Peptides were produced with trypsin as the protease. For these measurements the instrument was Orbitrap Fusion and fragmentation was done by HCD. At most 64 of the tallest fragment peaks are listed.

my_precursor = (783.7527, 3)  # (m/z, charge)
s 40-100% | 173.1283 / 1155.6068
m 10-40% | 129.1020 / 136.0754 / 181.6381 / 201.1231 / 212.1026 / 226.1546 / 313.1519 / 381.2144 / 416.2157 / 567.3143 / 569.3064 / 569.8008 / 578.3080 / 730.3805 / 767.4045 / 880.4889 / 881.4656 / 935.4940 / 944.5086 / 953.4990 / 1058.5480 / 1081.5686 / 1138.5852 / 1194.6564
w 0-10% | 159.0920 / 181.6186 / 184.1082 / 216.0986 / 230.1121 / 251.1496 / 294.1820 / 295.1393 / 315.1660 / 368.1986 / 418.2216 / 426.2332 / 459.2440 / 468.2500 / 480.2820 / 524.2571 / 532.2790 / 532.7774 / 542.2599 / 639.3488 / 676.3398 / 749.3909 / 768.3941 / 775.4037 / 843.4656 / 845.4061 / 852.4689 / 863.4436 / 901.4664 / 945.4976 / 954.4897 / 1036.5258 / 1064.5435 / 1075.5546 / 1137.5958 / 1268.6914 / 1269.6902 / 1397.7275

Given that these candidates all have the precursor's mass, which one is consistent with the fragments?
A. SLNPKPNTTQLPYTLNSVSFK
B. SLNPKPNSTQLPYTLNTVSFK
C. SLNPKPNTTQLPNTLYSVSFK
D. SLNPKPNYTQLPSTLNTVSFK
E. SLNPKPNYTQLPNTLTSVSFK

Select C (SLNPKPNTTQLPNTLYSVSFK). Matches among the b and y ions: 16 for A, 7 for B, 19 for C, 6 for D and 7 for E.

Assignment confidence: 0.99
Fragment assignments: 129.1020 is y1-H2O | 136.0754 is imm(Y) | 173.1283 is a2 | 184.1082 is internal NP-CO | 201.1231 is b2 | 212.1026 is internal NP | 216.0986 is internal NT | 226.1546 is internal PK | 230.1121 is internal TQ | 294.1820 is y2 | 295.1393 is internal PNT-H2O | 313.1519 is internal PNT | 315.1660 is b3 | 381.2144 is y3 | 418.2216 is b8-NH3 2+ | 426.2332 is internal LPNT | 468.2500 is b9-H2O 2+ | 480.2820 is y4 | 532.2790 is b10-H2O 2+ | 532.7774 is b10-NH3 2+ | 542.2599 is internal PNTTQ | 567.3143 is y5 | 569.3064 is y10-H2O 2+ | 569.8008 is y10-NH3 2+ | 578.3080 is y10 2+ | 639.3488 is internal PKPNTT | 730.3805 is y6 | 749.3909 is y13 2+ | 843.4656 is y7 | 852.4689 is b8 | 935.4940 is b17 2+ | 944.5086 is y8 | 953.4990 is b9 | 1058.5480 is y9 | 1064.5435 is b10-NH3 | 1081.5686 is b10 | 1137.5958 is y10-H2O | 1138.5852 is y10-NH3 | 1155.6068 is y10 | 1194.6564 is b11 | 1268.6914 is y11 | 1269.6902 is y11 isotope